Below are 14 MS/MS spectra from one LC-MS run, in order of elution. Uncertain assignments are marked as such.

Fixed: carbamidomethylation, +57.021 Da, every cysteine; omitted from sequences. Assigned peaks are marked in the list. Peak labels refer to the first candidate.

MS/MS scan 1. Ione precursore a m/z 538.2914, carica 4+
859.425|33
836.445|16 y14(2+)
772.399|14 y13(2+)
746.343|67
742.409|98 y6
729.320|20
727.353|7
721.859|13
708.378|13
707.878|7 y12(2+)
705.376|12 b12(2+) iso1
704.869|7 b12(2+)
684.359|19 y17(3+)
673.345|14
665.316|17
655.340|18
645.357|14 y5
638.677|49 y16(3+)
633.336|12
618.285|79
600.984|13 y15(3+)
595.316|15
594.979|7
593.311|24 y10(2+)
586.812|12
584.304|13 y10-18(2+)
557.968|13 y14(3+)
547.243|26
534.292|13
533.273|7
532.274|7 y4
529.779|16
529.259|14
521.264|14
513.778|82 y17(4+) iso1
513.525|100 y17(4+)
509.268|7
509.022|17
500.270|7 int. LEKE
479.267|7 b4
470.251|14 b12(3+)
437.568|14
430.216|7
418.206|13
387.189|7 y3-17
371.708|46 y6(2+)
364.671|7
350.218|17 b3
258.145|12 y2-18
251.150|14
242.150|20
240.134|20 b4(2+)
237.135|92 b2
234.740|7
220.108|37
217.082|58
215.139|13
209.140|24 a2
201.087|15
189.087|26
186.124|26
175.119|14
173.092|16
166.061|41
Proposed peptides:
1) VHLEKETKEEGKPLQQEK | 99%
Error: -0.7 ppm
Looks chimeric with: SEIQAEQDR [z=2] - y1 175.119, b2 217.082, y3 418.206, b5 529.259, y4 547.243, y5 618.285, y6 746.343, y7 859.425

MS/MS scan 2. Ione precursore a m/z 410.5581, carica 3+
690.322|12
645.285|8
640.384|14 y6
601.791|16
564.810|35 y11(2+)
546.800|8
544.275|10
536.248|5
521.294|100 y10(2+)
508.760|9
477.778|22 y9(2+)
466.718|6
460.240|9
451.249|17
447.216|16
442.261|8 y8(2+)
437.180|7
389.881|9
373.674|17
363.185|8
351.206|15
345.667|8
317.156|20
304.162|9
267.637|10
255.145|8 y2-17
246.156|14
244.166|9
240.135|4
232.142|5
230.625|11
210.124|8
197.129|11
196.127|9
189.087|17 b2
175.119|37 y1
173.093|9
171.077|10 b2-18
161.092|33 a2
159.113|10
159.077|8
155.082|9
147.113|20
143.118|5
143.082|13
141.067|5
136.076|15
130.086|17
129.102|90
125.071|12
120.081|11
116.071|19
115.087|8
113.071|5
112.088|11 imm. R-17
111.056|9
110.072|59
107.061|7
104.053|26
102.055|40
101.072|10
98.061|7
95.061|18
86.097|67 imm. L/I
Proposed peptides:
1) TSSASRPASLPR | 99%
Error: +0.1 ppm

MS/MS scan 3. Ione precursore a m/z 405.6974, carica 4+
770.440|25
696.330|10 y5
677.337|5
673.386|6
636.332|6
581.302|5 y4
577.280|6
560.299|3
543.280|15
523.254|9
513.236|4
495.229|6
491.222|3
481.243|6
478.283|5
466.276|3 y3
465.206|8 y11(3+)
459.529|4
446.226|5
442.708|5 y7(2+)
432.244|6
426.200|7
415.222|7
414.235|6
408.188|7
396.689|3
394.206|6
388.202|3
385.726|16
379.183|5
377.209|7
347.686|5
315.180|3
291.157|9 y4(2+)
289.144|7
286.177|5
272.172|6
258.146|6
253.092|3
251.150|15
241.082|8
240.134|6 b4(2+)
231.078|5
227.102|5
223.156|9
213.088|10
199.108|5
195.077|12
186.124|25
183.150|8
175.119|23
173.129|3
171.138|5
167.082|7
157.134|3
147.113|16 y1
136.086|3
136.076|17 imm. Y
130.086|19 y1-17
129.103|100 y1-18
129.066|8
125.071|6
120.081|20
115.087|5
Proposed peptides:
1) LLHDEQSTDDRYK | 99%
Error: +1.1 ppm

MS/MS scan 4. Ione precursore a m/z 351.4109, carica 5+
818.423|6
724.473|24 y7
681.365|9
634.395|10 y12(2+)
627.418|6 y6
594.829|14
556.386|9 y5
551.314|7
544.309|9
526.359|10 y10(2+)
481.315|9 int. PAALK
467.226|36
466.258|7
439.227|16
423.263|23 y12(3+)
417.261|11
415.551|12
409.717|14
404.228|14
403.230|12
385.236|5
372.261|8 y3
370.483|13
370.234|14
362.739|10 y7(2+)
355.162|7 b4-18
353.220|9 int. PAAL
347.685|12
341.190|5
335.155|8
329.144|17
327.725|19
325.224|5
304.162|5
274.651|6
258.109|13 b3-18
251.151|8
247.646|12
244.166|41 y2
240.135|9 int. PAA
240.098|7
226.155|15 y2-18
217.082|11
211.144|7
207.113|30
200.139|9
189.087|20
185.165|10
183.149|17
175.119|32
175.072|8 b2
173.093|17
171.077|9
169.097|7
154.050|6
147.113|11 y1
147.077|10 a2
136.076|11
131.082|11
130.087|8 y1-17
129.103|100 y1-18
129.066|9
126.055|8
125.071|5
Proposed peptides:
1) SSTPLSEAKKPAALKPK | 99%
Error: +2.0 ppm

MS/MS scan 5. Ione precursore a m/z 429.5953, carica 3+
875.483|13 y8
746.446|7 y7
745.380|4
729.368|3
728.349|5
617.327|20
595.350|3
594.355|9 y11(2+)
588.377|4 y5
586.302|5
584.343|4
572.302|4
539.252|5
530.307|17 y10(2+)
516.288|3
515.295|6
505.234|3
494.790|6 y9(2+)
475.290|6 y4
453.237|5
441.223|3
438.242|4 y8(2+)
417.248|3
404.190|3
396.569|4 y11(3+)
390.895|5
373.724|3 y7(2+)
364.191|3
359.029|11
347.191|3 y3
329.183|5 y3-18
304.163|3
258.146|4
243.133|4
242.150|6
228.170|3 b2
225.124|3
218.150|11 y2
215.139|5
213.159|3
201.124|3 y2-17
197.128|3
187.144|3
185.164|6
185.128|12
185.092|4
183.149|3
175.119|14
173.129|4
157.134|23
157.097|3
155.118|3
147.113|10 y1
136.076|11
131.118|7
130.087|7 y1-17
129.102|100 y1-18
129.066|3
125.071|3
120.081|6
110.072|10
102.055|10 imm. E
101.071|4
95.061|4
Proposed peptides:
1) VKALESALKEAK | 99%
Error: +2.7 ppm

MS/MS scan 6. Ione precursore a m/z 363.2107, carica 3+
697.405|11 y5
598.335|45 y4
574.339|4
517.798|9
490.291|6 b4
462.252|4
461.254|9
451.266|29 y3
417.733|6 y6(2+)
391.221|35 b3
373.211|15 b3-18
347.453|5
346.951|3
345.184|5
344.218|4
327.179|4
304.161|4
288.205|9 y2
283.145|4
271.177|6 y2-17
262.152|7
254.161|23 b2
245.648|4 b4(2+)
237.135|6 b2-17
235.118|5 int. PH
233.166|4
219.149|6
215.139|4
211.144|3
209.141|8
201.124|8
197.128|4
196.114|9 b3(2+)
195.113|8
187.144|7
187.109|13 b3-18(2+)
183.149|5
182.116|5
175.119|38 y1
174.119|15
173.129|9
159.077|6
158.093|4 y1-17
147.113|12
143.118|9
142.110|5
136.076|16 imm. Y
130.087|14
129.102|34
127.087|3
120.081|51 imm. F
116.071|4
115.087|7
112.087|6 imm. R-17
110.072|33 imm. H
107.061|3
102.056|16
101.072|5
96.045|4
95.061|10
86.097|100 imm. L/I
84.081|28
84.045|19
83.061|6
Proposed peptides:
1) RPHVFYLR | 99%
Error: +1.5 ppm

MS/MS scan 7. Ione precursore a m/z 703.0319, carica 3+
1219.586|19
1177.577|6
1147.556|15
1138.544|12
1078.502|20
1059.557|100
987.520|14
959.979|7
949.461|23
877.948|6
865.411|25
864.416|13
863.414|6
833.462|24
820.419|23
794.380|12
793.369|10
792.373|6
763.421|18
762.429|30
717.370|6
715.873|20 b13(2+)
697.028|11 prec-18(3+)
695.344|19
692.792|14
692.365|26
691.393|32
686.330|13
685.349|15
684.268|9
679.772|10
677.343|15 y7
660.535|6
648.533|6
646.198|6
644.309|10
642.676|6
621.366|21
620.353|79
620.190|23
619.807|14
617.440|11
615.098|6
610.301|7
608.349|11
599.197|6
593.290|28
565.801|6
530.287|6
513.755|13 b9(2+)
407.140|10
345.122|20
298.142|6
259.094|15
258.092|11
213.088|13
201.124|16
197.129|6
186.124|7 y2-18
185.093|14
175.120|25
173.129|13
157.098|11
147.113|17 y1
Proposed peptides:
1) REEERSPAAPPPLPTTSSGK | 60%
2) something else | 40%

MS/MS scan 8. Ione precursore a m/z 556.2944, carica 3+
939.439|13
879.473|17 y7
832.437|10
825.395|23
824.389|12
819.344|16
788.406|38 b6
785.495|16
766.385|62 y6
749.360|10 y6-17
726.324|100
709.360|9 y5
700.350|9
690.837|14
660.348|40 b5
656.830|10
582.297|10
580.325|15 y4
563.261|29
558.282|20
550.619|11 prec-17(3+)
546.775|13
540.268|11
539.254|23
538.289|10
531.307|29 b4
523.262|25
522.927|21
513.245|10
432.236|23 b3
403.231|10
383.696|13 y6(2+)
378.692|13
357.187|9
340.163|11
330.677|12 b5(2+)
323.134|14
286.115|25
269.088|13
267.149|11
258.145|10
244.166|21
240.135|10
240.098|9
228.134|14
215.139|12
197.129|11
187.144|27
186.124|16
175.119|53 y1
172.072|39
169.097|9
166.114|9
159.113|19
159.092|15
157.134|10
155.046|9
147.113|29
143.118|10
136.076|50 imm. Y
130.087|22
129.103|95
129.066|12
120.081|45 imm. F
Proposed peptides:
1) RFQVEQIGENKYR | 99%
Error: +1.6 ppm

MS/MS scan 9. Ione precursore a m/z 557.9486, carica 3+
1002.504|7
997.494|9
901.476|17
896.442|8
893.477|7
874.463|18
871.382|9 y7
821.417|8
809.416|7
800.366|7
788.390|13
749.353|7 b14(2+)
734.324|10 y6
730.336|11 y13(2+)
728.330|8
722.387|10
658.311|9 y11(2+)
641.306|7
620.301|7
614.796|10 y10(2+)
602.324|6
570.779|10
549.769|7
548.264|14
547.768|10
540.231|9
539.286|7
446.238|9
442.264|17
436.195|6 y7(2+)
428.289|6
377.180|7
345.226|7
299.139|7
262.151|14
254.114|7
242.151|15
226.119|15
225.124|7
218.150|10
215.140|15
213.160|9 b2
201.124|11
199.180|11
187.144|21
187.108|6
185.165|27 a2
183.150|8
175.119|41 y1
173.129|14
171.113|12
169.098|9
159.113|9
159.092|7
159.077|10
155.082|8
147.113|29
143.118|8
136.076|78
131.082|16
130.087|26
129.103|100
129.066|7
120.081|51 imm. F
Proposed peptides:
1) LVGSSPIFHGCVNER | 90%
Error: +2.4 ppm

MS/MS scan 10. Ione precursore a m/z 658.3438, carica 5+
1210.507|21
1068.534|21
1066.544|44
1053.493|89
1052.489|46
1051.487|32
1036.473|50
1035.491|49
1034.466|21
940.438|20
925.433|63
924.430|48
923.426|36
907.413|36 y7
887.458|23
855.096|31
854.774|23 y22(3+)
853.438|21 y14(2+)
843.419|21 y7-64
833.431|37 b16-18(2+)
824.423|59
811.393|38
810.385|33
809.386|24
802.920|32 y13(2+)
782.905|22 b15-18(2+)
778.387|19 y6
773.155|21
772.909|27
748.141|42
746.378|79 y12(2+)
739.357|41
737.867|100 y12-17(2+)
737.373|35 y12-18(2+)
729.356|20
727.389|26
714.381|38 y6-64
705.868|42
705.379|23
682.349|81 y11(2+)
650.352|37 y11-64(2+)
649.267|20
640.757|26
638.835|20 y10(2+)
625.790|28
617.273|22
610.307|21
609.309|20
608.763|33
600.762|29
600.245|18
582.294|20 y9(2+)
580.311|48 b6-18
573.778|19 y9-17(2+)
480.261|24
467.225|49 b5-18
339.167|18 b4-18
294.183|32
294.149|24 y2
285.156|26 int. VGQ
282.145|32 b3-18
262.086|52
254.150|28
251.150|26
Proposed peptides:
1) EAVGQLKPTGKEDTQTLQSLQKENQELM[Oxidation]K | 90%
Error: +3.4 ppm
Looks chimeric with: NM[Oxidation]QNAEEWFK [z=2] - b2 262.086, y2 294.183, y3 480.261, y6 809.386, y7 923.426, y8 1051.487

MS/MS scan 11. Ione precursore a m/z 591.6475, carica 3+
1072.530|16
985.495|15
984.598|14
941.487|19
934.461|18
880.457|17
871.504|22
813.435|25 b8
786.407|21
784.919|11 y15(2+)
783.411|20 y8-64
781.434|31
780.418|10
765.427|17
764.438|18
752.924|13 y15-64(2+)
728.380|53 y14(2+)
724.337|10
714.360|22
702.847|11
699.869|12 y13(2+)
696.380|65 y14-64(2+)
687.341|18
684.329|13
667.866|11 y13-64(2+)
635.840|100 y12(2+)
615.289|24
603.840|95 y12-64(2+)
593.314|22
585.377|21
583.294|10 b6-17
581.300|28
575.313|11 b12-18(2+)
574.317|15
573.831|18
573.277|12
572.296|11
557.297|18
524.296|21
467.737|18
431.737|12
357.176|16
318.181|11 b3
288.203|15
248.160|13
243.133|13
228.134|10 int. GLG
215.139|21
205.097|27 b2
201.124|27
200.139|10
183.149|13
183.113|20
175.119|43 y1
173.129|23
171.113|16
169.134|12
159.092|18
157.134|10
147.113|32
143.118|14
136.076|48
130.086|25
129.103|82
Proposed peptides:
1) FGLGQPGRIPGSVNAM[Oxidation]R | 85%
2) something else | 15%
Error: +3.1 ppm

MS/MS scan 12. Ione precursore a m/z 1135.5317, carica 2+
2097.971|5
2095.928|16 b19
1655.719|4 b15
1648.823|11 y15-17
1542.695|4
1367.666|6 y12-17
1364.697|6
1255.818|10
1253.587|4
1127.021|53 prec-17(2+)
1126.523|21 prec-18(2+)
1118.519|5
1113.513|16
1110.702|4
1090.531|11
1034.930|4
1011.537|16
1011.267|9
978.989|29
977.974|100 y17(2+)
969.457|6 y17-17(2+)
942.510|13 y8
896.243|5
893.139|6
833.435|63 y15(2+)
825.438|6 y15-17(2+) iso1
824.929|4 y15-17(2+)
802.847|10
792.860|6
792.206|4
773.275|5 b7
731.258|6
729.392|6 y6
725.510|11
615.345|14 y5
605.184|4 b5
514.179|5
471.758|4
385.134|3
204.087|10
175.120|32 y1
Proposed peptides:
1) [Acetyl]-ASDCEPALNQAEGRNPTLER | 90%
Error: +4.2 ppm

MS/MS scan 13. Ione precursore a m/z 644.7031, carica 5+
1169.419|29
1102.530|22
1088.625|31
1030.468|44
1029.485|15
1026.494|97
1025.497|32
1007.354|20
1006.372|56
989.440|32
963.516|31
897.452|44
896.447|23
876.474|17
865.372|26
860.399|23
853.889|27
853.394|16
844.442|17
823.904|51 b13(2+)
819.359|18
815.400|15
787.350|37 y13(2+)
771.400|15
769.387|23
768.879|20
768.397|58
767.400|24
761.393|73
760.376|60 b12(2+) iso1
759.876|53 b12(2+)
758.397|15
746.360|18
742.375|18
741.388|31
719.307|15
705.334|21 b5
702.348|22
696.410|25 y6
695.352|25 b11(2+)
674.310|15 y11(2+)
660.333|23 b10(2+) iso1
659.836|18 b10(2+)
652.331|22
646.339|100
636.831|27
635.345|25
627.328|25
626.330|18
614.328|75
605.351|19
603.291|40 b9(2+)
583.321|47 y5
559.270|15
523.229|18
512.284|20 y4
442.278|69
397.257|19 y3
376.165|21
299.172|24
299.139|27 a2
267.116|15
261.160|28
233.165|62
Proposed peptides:
1) YYQHLYSIHLAEQPEDCTM[Oxidation]QLADHIK | 90%
Error: -0.3 ppm
Looks chimeric with: NALESYAFNMK [z=2] - b3 299.172, y7 860.399, y8 989.440, y9 1102.530

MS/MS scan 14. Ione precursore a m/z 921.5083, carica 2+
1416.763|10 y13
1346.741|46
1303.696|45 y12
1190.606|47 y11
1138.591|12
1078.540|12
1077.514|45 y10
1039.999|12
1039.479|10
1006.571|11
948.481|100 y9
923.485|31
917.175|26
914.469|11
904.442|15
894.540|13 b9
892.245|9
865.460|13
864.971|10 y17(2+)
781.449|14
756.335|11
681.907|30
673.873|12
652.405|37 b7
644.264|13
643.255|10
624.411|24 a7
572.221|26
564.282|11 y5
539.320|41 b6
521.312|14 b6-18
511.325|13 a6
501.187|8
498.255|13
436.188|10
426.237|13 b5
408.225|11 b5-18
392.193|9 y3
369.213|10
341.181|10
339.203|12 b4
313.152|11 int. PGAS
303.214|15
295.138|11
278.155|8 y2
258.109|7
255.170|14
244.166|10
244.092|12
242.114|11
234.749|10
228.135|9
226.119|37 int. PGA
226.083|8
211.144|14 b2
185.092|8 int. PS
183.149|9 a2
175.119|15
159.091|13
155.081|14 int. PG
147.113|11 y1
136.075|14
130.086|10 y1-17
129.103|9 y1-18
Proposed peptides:
1) LPGASLLLEPSSLTANMK | 99%
Error: +2.8 ppm

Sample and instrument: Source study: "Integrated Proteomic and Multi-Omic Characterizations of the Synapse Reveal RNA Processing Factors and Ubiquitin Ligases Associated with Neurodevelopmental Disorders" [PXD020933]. Species in the dataset: Homo sapiens and Mus musculus. Recorded for this sample: strain: hiPSC-derived induced neurons; material: induced neurons; time: 3 weeks; extract: postsynaptic density fraction. Digested with trypsin. Measured on Q Exactive (HCD).